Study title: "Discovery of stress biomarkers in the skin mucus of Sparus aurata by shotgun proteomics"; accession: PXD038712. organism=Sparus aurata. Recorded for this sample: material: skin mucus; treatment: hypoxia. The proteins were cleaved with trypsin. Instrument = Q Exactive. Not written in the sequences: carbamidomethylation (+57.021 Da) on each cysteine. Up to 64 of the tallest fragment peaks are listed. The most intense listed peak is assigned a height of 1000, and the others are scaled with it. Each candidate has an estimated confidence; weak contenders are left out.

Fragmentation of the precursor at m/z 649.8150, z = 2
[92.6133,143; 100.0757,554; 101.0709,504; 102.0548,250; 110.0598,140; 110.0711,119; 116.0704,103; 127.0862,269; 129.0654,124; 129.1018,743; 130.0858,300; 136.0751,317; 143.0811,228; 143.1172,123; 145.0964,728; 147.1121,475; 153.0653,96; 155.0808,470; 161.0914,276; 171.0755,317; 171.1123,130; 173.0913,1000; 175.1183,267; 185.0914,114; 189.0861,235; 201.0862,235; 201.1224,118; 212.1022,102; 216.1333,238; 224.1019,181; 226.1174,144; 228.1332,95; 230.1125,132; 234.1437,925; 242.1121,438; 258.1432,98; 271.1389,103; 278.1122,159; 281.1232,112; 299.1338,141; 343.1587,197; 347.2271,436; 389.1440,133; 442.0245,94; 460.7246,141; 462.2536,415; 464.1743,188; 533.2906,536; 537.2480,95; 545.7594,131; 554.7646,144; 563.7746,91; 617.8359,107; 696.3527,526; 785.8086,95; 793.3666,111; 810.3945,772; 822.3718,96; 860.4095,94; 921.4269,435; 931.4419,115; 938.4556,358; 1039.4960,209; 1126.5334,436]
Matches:
1. ATSTQNYADISK [99%]
Molecular formula: C54H87N15O22 | Calculated mass: 1297.6150 Da | Error: +0.3 ppm | Share of listed intensity explained: 72% | Cleavages seen: 10 of 11 | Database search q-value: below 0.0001 | Protein's organism: Sparus aurata | Measured neutral mass: 1297.615 Da | Residues whose order the peaks leave open: A1-T2
Ion assignments:
147.1121	y(1)
234.1437	y(2)
347.2271	y(3)
462.2536	y(4)
533.2906	y(5)
696.3527	y(6)
810.3945	y(7)
938.4556	y(8)
1039.4960	y(9)
1126.5334	y(10)
563.7746	y(10)^2
173.0913	b(2)
129.1018	y(1)-H2O
130.0858	y(1)-NH3
216.1333	y(2)-H2O
793.3666	y(7)-NH3
921.4269	y(8)-NH3
460.7246	y(8)-H2O^2
554.7646	y(10)-H2O^2
155.0808	b(2)-H2O
242.1121	b(3)-H2O
343.1587	b(4)-H2O
145.0964	a(2)
161.0914	int. TS-CO
171.0755	int. TS-H2O
189.0861	int. TS
201.1224	int. IS
212.1022	int. TQ-H2O
230.1125	int. TQ
278.1122	int. NY
464.1743	int. NYAD
101.0709	imm(Q)
136.0751	imm(Y)